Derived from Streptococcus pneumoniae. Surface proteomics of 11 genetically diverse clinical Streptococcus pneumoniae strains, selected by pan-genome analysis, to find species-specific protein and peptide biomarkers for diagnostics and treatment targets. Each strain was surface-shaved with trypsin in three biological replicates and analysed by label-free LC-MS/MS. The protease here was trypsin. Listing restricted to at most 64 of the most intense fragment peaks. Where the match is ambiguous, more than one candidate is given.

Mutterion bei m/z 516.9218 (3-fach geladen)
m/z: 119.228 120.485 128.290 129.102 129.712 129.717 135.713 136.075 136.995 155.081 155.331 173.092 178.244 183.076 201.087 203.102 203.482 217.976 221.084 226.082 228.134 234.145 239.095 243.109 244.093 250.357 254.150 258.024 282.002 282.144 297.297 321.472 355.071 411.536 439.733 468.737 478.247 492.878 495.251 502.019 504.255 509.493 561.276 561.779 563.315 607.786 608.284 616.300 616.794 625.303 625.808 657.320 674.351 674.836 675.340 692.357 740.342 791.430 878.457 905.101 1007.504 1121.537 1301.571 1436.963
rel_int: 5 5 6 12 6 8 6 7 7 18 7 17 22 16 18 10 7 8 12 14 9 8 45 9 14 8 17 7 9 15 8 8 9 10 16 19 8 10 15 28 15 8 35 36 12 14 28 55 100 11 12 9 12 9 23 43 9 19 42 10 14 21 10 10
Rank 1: EAVQNESVENSSKK
Assignment confidence: almost certain
Modified residues: none
Precursor error: +0.5 ppm
Order not shown by the fragments: E1-A2, N10-K14
Peak identities:
ion	m/z
y11-NH3 2+	616.794
y11-H2O 2+	616.300
y6	692.357
y8	878.457
y10 2+ M+1	561.779
y10 2+	561.276
y10	1121.537
y7	791.430
b2	201.087
a2	173.092
b2-H2O	183.076
y8 2+	439.733
y9-H2O 2+	495.251
b3-H2O	282.144
y9 2+	504.255
y9	1007.504
internal-NE-H2O	226.082
internal-NE	244.093
y1-H2O	129.102
y11 2+ M+1	625.808
y5	563.315
y6-H2O	674.351
y11 2+	625.303
internal-VQ	228.134
internal-QN	243.109
y12 2+	674.836